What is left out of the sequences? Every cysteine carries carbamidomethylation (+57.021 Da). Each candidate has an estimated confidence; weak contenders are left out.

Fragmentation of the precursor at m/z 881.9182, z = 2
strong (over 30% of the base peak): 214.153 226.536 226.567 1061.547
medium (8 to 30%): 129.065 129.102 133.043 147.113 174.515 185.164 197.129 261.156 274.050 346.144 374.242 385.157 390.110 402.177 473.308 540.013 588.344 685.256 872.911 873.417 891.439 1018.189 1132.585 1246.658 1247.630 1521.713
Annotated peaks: 129.065 -> internal AG, 129.102 -> y(1)-H2O+, 133.043 -> Imm-C(cam), 147.113 -> y(1)+, 214.153 -> a(2)+, 261.156 -> y(2)+, 374.242 -> y(3)+, 385.157 -> b(3)-NH3+, 390.110 -> internal CDN, 402.177 -> b(3)+, 473.308 -> y(4)+, 588.344 -> y(5)+, 685.256 -> b(6)-NH3+, 872.911 -> precursor-H2O++, 873.417 -> precursor-H2O++ iso1, 891.439 -> y(8)+, 1061.547 -> y(10)+, 1132.585 -> y(11)+
Proposed peptide: QICDNAGLDSTDVLNK
Match confidence: 0.50
Close rivals: QICDNAGIDSTDVLNK [0.50]
Mass alone cannot separate the I and L versions.

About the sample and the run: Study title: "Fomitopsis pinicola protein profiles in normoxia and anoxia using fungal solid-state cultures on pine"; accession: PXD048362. The sample material stems from Fomitopsis pinicola. Peptides were generated by digestion with trypsin. Measured on Orbitrap Exploris 480.